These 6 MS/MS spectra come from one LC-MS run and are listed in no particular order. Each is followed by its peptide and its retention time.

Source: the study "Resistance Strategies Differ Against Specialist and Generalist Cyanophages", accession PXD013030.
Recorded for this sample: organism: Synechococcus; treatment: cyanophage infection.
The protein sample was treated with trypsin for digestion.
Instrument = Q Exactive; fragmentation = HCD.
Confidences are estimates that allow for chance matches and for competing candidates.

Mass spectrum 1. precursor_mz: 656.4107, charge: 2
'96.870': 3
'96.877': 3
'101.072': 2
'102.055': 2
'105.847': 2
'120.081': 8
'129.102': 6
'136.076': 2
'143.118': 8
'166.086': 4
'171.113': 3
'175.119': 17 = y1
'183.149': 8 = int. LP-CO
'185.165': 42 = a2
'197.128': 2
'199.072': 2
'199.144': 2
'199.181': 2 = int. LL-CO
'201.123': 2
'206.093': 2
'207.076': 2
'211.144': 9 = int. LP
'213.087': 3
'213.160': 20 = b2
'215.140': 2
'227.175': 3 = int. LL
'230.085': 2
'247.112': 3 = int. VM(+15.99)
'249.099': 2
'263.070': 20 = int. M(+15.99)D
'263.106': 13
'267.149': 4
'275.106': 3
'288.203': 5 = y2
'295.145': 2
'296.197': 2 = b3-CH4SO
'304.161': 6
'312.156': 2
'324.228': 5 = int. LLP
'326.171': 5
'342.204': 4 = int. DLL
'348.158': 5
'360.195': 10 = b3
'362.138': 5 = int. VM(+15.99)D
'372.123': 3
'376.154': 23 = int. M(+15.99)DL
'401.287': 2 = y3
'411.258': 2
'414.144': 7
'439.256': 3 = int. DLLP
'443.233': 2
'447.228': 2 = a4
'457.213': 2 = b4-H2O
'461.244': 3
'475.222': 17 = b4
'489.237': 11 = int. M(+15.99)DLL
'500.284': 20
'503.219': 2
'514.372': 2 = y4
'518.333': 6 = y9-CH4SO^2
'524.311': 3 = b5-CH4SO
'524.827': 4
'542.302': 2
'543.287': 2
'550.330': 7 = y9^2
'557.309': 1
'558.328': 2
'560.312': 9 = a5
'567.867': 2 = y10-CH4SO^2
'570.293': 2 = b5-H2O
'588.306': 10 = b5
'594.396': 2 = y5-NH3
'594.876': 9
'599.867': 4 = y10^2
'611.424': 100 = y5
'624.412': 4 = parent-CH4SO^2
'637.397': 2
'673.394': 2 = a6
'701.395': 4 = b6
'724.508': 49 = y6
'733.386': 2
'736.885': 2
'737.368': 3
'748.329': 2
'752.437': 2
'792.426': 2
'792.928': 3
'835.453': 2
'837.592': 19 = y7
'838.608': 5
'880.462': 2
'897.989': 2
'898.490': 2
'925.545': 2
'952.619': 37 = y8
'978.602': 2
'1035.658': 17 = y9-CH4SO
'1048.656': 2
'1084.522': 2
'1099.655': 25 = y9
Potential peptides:
1. LVM(+15.99)DLLPLLLR: 99%
RT (min): 227.0

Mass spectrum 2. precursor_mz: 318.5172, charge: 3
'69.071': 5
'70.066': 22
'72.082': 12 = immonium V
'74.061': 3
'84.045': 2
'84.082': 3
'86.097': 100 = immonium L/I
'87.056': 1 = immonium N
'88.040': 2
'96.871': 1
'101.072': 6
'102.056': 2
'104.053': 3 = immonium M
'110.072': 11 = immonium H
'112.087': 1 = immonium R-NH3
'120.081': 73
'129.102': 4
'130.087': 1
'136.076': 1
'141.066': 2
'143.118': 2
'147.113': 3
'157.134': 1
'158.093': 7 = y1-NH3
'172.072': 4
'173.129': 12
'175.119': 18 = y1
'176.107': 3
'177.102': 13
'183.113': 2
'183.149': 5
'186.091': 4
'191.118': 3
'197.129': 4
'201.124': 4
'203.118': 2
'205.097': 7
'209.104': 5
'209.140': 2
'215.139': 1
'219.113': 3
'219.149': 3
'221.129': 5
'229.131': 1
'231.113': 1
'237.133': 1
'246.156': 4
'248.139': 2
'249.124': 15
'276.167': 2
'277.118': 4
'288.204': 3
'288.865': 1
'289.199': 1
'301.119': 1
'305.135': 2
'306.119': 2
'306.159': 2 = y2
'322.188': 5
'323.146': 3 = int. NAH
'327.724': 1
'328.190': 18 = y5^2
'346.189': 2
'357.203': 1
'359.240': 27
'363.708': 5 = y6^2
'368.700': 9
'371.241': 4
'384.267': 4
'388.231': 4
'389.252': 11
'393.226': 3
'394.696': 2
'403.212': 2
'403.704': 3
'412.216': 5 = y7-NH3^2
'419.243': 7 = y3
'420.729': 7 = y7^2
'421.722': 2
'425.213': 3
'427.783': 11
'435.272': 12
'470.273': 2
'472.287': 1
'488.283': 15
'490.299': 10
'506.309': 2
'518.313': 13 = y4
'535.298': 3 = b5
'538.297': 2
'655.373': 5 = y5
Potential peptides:
1. INAHVLMR: 99%
RT (min): 79.6

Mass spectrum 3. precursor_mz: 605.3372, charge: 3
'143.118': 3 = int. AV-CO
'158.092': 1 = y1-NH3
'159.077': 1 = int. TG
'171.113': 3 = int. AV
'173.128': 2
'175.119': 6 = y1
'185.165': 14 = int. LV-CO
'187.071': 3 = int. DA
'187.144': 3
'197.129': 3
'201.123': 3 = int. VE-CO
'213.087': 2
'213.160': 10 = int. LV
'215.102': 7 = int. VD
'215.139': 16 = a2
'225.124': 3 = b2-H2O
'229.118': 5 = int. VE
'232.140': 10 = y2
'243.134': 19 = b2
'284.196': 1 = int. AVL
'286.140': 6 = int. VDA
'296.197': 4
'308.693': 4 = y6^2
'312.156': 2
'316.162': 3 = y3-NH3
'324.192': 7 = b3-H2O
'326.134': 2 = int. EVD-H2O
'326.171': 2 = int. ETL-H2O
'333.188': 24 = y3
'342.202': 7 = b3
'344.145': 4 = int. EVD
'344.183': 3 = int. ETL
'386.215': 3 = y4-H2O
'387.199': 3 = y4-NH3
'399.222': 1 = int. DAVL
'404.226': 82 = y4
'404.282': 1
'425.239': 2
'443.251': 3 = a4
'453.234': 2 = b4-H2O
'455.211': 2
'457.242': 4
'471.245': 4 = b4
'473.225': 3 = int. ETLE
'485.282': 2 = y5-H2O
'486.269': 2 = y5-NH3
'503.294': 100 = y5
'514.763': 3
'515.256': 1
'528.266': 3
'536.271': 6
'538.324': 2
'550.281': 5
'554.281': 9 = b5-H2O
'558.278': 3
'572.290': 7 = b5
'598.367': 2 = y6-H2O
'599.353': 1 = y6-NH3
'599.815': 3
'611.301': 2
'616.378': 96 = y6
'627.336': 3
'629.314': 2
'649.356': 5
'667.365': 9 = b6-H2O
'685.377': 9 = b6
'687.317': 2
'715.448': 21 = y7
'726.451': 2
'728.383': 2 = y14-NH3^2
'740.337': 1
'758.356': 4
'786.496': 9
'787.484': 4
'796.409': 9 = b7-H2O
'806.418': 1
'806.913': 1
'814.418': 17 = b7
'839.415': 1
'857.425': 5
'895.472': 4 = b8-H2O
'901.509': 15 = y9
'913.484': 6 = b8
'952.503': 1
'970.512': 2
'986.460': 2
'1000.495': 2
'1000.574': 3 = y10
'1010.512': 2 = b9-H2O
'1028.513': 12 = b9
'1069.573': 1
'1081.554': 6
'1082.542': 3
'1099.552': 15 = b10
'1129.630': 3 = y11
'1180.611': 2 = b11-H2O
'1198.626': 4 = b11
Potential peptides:
1. ELVETLEVDAVLVATGR: 99%
RT (min): 227.9

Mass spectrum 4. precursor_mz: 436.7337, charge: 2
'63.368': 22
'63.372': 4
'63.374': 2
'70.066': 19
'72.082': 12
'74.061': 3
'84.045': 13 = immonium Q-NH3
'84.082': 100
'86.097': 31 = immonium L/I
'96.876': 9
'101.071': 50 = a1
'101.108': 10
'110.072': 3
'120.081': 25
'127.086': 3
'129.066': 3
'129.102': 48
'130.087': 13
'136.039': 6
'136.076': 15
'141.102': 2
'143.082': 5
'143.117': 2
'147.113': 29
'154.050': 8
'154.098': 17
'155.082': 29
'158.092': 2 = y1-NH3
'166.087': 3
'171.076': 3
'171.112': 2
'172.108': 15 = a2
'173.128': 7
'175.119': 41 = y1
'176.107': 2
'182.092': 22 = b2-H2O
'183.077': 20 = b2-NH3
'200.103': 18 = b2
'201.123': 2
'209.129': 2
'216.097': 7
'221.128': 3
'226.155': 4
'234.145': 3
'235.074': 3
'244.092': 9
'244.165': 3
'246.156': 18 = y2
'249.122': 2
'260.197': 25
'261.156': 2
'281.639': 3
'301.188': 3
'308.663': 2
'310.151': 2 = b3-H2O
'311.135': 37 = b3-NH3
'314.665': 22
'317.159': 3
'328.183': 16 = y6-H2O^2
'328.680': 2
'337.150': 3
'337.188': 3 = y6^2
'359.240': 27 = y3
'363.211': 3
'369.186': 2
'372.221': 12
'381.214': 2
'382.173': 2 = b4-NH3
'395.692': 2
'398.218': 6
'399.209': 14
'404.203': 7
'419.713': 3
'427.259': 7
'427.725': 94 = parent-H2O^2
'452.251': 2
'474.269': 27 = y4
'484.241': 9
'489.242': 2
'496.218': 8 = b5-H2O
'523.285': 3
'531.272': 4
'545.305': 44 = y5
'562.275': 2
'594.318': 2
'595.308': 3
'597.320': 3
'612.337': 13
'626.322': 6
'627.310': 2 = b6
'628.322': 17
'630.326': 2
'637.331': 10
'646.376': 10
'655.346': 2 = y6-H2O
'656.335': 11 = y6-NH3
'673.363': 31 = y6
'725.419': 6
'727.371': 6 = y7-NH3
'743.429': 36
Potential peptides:
1. QAQADLAR: 99%
Further peaks fit a co-eluting peptide: KPGTVEIK (2+, m/z 436.27): y1 at 147.113, b2 at 226.155, y2 at 260.197, b6 at 612.337, y6 at 646.376, b7 at 725.419, y7 at 743.429
RT (min): 49.4

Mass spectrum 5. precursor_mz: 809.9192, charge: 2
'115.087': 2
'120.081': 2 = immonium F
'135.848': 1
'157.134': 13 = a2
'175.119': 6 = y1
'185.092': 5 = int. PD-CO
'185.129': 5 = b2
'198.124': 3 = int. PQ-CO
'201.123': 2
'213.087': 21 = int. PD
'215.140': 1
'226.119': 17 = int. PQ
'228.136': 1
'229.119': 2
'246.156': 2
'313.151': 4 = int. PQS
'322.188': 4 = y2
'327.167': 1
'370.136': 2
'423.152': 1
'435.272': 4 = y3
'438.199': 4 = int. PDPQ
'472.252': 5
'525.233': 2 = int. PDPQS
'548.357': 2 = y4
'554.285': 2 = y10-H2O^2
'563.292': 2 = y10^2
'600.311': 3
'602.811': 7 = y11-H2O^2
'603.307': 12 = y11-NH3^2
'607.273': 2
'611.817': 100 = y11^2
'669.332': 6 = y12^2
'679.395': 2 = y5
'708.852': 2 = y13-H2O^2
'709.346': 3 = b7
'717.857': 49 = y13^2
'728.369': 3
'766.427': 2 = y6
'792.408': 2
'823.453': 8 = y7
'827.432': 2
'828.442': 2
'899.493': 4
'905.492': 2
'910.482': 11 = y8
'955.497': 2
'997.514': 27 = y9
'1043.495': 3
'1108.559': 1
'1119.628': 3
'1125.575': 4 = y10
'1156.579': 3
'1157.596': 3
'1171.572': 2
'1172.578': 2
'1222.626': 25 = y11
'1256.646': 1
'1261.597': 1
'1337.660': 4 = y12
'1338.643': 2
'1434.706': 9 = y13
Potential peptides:
1. AIPDPQSSGSMLLFR: 99%
RT (min): 177.6

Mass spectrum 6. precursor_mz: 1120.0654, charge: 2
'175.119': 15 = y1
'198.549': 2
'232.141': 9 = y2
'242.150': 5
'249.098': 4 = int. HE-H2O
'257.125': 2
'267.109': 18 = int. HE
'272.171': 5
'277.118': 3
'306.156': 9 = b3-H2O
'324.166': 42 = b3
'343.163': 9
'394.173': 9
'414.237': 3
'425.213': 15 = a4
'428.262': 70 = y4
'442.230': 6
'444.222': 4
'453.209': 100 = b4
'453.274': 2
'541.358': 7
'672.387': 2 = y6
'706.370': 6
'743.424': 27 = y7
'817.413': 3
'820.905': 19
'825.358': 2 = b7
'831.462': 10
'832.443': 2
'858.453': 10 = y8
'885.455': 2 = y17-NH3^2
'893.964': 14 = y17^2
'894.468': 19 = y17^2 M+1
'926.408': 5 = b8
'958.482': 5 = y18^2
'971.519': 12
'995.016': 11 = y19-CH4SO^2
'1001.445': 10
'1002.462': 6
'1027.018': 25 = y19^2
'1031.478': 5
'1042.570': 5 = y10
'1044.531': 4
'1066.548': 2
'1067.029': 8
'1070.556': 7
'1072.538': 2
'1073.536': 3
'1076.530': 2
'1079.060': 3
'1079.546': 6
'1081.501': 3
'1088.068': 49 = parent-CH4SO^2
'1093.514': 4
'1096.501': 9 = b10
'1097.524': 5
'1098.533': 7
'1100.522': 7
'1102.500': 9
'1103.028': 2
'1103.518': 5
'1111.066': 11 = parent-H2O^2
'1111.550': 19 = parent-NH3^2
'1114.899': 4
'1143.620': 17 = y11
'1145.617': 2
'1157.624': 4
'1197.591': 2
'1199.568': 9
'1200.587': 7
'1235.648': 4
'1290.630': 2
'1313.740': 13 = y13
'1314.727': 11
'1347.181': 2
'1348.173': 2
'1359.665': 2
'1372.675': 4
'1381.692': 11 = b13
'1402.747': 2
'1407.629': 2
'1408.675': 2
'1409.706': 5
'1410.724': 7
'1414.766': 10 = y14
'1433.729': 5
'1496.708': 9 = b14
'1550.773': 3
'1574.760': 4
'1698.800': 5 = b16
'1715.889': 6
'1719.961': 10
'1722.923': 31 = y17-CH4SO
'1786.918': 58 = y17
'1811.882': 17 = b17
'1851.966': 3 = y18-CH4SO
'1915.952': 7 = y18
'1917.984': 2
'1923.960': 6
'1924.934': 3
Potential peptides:
1. SVHEPM(+15.99)QTGITAIDAMIPVGR: 99%
RT (min): 175.4